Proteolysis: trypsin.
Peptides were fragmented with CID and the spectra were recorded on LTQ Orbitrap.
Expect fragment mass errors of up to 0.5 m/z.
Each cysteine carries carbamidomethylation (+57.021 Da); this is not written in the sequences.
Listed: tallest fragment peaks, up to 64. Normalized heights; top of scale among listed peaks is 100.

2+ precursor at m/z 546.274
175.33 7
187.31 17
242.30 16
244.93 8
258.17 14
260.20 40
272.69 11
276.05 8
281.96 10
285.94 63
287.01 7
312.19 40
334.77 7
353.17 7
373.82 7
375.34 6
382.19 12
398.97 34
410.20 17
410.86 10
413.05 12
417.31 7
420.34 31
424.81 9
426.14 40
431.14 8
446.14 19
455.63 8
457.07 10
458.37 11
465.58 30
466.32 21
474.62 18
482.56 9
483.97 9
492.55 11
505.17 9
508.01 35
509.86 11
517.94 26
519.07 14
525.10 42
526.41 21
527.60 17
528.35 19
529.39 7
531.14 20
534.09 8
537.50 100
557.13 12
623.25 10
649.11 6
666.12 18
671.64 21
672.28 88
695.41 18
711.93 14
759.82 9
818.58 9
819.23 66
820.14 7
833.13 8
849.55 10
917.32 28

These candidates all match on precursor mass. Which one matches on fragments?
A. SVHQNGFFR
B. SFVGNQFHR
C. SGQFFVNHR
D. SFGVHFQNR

Candidate C: SGQFFVNHR.

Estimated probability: 99%
Peak assignments: 244.93 a(3); 312.19 y(2); 410.20 y(6)++; 420.34 b(4); 426.14 y(3); 525.10 y(4); 537.50 prec-H2O++; 649.11 b(6)-NH3; 666.12 b(6); 672.28 y(5); 819.23 y(6); 820.14 y(6) 13C; 917.32 b(8)